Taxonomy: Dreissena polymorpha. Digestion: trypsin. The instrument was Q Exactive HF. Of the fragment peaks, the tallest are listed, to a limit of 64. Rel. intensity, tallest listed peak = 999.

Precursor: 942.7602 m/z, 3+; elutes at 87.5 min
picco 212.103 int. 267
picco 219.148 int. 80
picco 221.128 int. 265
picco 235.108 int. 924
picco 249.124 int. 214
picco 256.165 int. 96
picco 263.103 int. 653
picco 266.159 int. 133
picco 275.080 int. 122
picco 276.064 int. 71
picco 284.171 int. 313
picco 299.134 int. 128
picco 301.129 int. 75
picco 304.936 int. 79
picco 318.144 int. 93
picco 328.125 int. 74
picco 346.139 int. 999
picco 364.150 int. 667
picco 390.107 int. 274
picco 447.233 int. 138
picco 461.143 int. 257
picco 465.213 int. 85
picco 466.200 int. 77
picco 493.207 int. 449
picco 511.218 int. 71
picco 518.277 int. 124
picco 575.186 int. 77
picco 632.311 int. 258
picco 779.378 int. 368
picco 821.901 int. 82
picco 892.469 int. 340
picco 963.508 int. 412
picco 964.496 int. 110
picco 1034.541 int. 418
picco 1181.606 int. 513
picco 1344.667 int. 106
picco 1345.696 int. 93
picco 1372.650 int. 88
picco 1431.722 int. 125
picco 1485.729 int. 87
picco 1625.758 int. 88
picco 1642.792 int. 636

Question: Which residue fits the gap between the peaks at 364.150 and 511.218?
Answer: The residue mass of phenylalanine (F) is 147.068, which matches the gap of 147.068.

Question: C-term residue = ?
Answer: Lysine, written K.

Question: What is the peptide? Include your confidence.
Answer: DFTFVNC[Carbamidomethyl]DANPNSYFAALFNAYHK - 99%

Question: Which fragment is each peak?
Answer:
212.103  int. NP
221.128  int. FT-CO
235.108  a2+
249.124  int. FT
256.165  int. AAL
263.103  b2+
266.159  y2-H2O+
275.080  int. NC[Carbamidomethyl]
276.064  int. C[Carbamidomethyl]D
284.171  y2+
299.134  int. PNS
301.129  int. YH
346.139  b3-H2O+
364.150  b3+
390.107  int. NC[Carbamidomethyl]D
447.233  y3+
461.143  int. NC[Carbamidomethyl]DA
493.207  b4-H2O+
511.218  b4+
518.277  y4+
632.311  y5+
779.378  y6+
821.901  y14++
892.469  y7+
963.508  y8+
1034.541  y9+
1181.606  y10+
1344.667  y11+
1431.722  y12+
1625.758  y14-NH3+
1642.792  y14+

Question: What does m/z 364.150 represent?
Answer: The peak at m/z 364.150 comes from b3+, that is, the first 3 residues (DFT), charge 1+.